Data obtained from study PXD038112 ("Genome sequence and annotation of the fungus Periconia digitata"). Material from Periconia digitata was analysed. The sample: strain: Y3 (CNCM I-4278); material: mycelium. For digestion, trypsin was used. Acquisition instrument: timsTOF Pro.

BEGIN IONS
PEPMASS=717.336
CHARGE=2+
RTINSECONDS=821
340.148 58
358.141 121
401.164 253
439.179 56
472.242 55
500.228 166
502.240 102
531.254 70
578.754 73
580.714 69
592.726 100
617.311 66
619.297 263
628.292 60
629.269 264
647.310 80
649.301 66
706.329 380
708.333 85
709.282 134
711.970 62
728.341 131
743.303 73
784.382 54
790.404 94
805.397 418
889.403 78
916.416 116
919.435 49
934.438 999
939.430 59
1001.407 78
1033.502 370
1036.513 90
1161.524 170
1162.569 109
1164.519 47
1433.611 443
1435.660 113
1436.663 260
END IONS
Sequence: AAEEVEVSADASAGK
Certainty: 90%
Mods: none
Calculated monoisotopic mass: 1432.6682 Da
Matched intensity: 56%
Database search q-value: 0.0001
Protein's organism: Periconia digitata
Measured neutral mass: 1432.657 Da
Termini: one end was not made by the enzyme
Order not fixed by the main ion series: A1-E3, A9-K15
Ion assignments: b4 (401.16), b5 (500.23), y7 (619.30), b6 (629.27), y8 (706.33), precursor-H2O 2+ (708.33), b7 (728.34), y9 (805.40), y10-H2O (916.42), y10 (934.44), y11 (1033.50), y12 (1162.57)